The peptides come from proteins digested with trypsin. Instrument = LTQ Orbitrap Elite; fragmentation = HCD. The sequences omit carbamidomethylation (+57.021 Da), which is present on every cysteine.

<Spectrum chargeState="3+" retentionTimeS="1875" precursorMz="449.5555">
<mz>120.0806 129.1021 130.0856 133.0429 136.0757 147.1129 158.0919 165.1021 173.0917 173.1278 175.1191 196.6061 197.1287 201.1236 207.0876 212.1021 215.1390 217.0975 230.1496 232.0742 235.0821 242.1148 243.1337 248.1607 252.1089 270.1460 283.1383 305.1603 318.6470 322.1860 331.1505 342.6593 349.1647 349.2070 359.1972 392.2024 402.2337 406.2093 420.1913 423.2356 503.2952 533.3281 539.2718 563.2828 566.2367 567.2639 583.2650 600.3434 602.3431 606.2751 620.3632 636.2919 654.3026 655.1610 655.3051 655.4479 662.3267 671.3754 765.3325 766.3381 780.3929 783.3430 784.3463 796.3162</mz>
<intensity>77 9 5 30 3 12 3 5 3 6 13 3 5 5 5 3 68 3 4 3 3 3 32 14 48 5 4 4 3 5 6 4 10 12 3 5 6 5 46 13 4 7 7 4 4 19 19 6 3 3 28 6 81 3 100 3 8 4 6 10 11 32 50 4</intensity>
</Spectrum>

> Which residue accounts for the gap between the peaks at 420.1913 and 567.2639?
A residue mass of 147.0684, that of phenylalanine (F), matches the observed gap of 147.0726.

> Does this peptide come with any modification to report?
No modifications to list.

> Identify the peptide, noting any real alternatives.
HNPAFCSLATTK
Confidence in the match: very strong

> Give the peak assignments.
y1 at 147.1129 | y2 at 248.1607 | y3 at 349.2070 | y5 at 533.3281 | y6 at 620.3632 | y7 at 780.3929 | b2 at 252.1089 | b3 at 349.1647 | b4 at 420.1913 | b5 at 567.2639 | y1-H2O at 129.1021 | y1-NH3 at 130.0856 | y2-H2O at 230.1496 | y4-H2O at 402.2337 | y6-H2O at 602.3431 | y10-H2O²⁺ at 539.2718 | b2-NH3 at 235.0821 | b3-H2O at 331.1505 | b7-H2O at 796.3162 | a4 at 392.2024 | int NPA at 283.1383 | imm(F) at 120.0806 | imm(C(cam)) at 133.0429

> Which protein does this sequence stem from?
Complement C3 (C3, P01024), residues 868 to 879.

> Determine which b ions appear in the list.
b2, b3, b4 and b5.

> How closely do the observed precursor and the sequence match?
Calculated m/z: 449.5556; error: -0.1 ppm.

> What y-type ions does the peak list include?
y1, y2, y3, y5, y6 and y7.